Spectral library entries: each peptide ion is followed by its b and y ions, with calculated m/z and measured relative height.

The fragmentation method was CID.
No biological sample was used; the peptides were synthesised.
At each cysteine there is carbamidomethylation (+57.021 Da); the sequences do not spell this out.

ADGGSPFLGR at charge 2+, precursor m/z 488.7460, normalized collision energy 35
(175.119, 0.13) y1;
(187.071, 0.03) b2;
(232.140, 0.10) y2;
(244.093, 0.06) b3;
(295.176, 0.05) y5++;
(301.114, 0.03) b4;
(338.692, 0.02) y6++;
(345.224, 0.07) y3;
(367.203, 0.02) y7++;
(388.146, 0.16) b5;
(395.714, 0.01) y8++;
(453.227, 0.26) y9++;
(589.346, 1.00) y5;
(632.267, 0.06) b7;
(676.378, 0.16) y6;
(733.399, 0.15) y7;
(745.352, 0.03) b8;
(790.421, 0.10) y8;
(802.373, 0.08) b9

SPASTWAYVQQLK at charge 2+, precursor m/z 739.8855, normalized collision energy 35
(256.129, 0.11) b3;
(260.197, 0.04) y2;
(343.161, 0.05) b4;
(388.255, 0.10) y3;
(389.727, 0.02) y6++;
(444.209, 0.07) b5;
(516.314, 0.30) y4;
(518.285, 0.02) y8++;
(568.809, 0.02) y9++;
(612.325, 0.24) y10++;
(615.382, 0.35) y5;
(630.288, 0.21) b6;
(647.843, 0.04) y11++;
(696.370, 0.16) y12++;
(701.325, 0.20) b7;
(778.446, 0.77) y6;
(849.483, 1.00) y7;
(864.389, 0.14) b8;
(963.457, 0.24) b9;
(1035.562, 0.89) y8;
(1091.516, 0.16) b10;
(1136.610, 0.35) y9;
(1219.574, 0.09) b11;
(1223.642, 0.28) y10;
(1294.679, 0.09) y11;
(1332.658, 0.14) b12

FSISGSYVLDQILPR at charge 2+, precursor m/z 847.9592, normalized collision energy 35
(272.172, 0.76) y2;
(385.256, 0.59) y3;
(435.224, 0.03) b4;
(498.340, 0.17) y4;
(579.277, 0.01) b6;
(602.340, 0.01) y10++;
(626.398, 0.34) y5;
(674.367, 0.05) y12++;
(730.909, 0.11) y13++;
(741.425, 0.54) y6;
(742.341, 0.17) b7;
(774.425, 0.02) y14++;
(854.509, 0.28) y7;
(953.578, 0.52) y8;
(954.493, 0.20) b9;
(1069.520, 0.14) b10;
(1116.641, 0.29) y9;
(1197.579, 0.10) b11;
(1203.673, 0.14) y10;
(1260.695, 0.21) y11;
(1310.663, 0.45) b12;
(1347.727, 0.20) y12;
(1423.747, 1.00) b13;
(1520.800, 0.03) b14

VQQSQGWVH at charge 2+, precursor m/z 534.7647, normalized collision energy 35
(156.077, 0.03) y1;
(228.134, 0.50) b2;
(255.145, 0.08) y2;
(356.193, 0.16) b3;
(357.172, 0.03) y6++;
(421.201, 0.06) y7++;
(441.224, 0.10) y3;
(443.225, 0.08) b4;
(485.230, 0.22) y8++;
(498.246, 0.34) y4;
(571.283, 0.10) b5;
(626.305, 0.08) y5;
(628.305, 0.04) b6;
(713.337, 0.50) y6;
(814.384, 0.04) b7;
(841.395, 1.00) y7;
(913.453, 0.05) b8

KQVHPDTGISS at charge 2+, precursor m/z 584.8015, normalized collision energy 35
(193.082, 0.06) y2;
(353.188, 0.02) b6++;
(356.229, 0.09) b3;
(407.190, 0.02) y8++;
(432.222, 0.14) b8++;
(464.235, 0.07) y5;
(488.764, 1.00) b9++;
(493.288, 0.88) b4;
(520.754, 0.05) y10++;
(532.280, 0.85) b10++;
(579.262, 0.03) y6;
(676.315, 0.81) y7;
(705.368, 0.14) b6;
(806.416, 0.05) b7;
(813.374, 0.12) y8;
(863.437, 0.07) b8;
(912.442, 0.03) y9;
(976.521, 0.23) b9;
(1040.501, 0.08) y10

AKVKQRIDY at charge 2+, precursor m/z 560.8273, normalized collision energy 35
(182.081, 0.01) y1;
(200.139, 0.09) b2;
(297.108, 0.02) y2;
(299.208, 0.09) b3;
(356.235, 0.03) b6++;
(410.192, 0.01) y3;
(411.727, 0.01) y6++;
(412.777, 0.09) b7++;
(427.303, 0.06) b4;
(461.261, 0.20) y7++;
(470.290, 1.00) b8++;
(525.309, 0.07) y8++;
(566.293, 0.02) y4;
(694.352, 0.20) y5;
(711.462, 0.02) b6;
(822.447, 0.23) y6;
(824.547, 0.03) b7;
(921.515, 0.28) y7

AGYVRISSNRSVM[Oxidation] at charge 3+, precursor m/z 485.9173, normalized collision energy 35
(166.053, 0.05) y1;
(265.122, 0.01) y2;
(274.153, 0.02) b5++;
(292.129, 0.06) b3;
(330.695, 0.02) b6++;
(352.154, 0.02) y3;
(355.169, 0.03) y6++;
(374.211, 0.09) b7++;
(391.198, 0.03) b4;
(398.685, 0.06) y7++;
(417.727, 0.02) b8++;
(455.227, 0.03) y8++;
(474.749, 0.25) b9++;
(508.255, 0.04) y4;
(533.277, 0.21) y9++;
(547.299, 0.06) b5;
(552.799, 0.04) b10++;
(582.811, 0.71) y10++;
(596.315, 0.03) b11++;
(622.298, 0.04) y5;
(645.849, 0.52) b12++;
(660.383, 0.07) b6;
(664.343, 1.00) y11++;
(692.854, 0.59) y12++;
(709.330, 0.10) y6;
(747.415, 0.01) b7;
(796.362, 0.03) y7

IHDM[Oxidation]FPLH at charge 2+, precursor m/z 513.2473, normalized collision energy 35
(156.077, 0.15) y1;
(251.150, 0.60) b2;
(269.161, 0.04) y2;
(366.214, 0.32) y3;
(379.171, 0.02) b6++;
(456.705, 1.00) y7++;
(660.317, 0.31) y5;
(757.334, 0.08) b6;
(775.344, 0.96) y6;
(870.418, 0.46) b7;
(912.403, 0.10) y7

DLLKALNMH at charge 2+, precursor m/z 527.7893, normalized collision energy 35
(156.077, 0.38) y1;
(229.118, 0.44) b2;
(235.652, 0.01) b4++;
(257.626, 0.03) y4++;
(271.171, 0.01) b5++;
(287.117, 0.12) y2;
(293.144, 0.06) y5++;
(327.713, 0.05) b6++;
(342.202, 0.20) b3;
(357.192, 0.22) y6++;
(384.734, 0.12) b7++;
(401.160, 0.23) y3;
(413.734, 0.57) y7++;
(450.255, 0.15) b8++;
(470.297, 0.65) b4;
(514.244, 0.72) y4;
(541.334, 0.19) b5;
(585.281, 0.94) y5;
(654.419, 0.27) b6;
(713.376, 1.00) y6;
(768.461, 0.15) b7;
(826.460, 0.31) y7;
(899.502, 0.48) b8